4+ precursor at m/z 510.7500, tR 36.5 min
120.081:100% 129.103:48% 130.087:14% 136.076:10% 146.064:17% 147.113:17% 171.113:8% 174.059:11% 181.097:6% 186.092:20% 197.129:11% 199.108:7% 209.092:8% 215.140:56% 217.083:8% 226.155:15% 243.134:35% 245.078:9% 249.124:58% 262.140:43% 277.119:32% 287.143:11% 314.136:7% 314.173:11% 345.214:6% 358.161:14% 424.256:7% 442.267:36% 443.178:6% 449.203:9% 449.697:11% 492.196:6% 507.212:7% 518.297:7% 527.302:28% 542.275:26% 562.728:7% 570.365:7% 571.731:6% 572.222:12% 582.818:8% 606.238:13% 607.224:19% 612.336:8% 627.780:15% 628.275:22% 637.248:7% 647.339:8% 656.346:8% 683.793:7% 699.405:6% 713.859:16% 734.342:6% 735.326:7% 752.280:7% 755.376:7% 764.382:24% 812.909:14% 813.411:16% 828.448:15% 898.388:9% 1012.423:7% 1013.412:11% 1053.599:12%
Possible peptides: {"[+42.0106]-MLEPTDEEPKEEKPPTK": "probable"}
Molecular formula: C88H142N20O33S | Calculated monoisotopic mass: 2038.9769 Da | Bonds covered: 13 of 16 | Species: Homo sapiens | Observed mass: 2038.971 Da | Residues whose order the peaks leave open: P9-K10, P15-T16
Annotation: 129.10 -> y1-H2O | 130.09 -> y1-NH3 | 146.06 -> a1 | 147.11 -> y1 | 174.06 -> b1 | 287.14 -> b2 | 314.14 -> int PTD | 345.21 -> y3 | 424.26 -> y4-H2O | 442.27 -> y4 | 443.18 -> int EPTD | 518.30 -> y9-H2O^2+ | 527.30 -> y9^2+ | 542.28 -> y14^3+ | 570.37 -> y5 | 572.22 -> int PTDEE | 582.82 -> y10-H2O^2+ | 612.34 -> int PKEEK | 647.34 -> y11-H2O^2+ | 656.35 -> y11^2+ | 699.41 -> y6 | 713.86 -> y12^2+ | 755.38 -> y13-H2O^2+ | 764.38 -> y13^2+ | 812.91 -> y14^2+ | 813.41 -> y14^2+ 13C | 828.45 -> y7 | 1053.60 -> y9

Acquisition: This sample is of Homo sapiens origin. For these spectra the fragmentation method was HCD.